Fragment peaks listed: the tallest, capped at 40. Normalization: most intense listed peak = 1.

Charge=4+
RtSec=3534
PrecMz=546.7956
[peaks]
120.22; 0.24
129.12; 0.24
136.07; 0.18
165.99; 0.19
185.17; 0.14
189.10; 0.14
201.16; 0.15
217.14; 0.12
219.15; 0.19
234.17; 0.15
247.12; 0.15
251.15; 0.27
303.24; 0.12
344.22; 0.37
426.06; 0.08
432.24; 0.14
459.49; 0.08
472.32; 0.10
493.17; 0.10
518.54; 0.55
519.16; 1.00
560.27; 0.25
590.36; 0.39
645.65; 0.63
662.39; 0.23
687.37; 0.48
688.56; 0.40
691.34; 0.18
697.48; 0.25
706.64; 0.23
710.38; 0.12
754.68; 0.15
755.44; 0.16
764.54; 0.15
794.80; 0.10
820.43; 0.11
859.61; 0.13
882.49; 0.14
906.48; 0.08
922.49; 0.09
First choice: IHCLENVDKALQFLKEQR
Assignment confidence: almost certain, 99%
Formula: C96H158N28O28S; Theoretical neutral mass: 2183.1521 Da; Precursor mass error: +0.5 ppm; Intensity explained: 27%; Residues whose order the peaks leave open: C3-L4, D8-Q12, F13-L14, Q17-R18
Marked peaks:
- imm F, 120.22
- b2, 251.15
- y2, 303.24
- y3, 432.24
- y11^3, 459.49
- y4, 560.27
- y16^3, 645.65
- y17^3, 691.34
- b6, 710.38
- y13^2, 794.80
- y6, 820.43
- y14^2, 859.61
- b8-H2O, 906.48

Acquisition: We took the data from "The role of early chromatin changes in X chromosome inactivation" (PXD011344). Sample organism: Mus musculus. Protease used: trypsin. The instrument in this experiment was Orbitrap Fusion; ions were fragmented by HCD. MS2 resolution: low (0.5 m/z tolerance).